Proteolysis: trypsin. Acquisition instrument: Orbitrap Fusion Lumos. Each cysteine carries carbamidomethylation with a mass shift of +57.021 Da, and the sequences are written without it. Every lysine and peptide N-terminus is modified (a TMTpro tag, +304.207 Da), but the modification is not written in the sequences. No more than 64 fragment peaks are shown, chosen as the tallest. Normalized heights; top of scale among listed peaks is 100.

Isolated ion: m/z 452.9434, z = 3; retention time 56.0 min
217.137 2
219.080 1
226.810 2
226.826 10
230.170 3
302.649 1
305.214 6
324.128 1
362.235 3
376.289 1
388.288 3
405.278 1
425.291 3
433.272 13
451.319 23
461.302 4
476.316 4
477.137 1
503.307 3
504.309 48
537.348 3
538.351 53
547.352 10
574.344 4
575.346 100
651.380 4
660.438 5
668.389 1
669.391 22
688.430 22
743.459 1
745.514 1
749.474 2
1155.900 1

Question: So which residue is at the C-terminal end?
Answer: Lysine (K)

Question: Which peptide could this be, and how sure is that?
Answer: GAAAIMSK 99%

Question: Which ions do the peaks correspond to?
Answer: 219.08 -> internal MS, 305.21 -> tag ion, 362.24 -> b1, 405.28 -> a2, 433.27 -> b2, 451.32 -> y1, 476.32 -> a3, 504.31 -> b3, 538.35 -> y2, 547.35 -> a4, 575.35 -> b4, 651.38 -> y3-H2O, 660.44 -> a5, 669.39 -> y3, 688.43 -> b5

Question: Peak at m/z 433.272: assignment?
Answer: That peak, m/z 433.272, is b2: the first 2 residues (GA), charge 1+.

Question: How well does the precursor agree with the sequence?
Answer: Compared with the calculated m/z (452.9437), the error amounts to -0.6 ppm.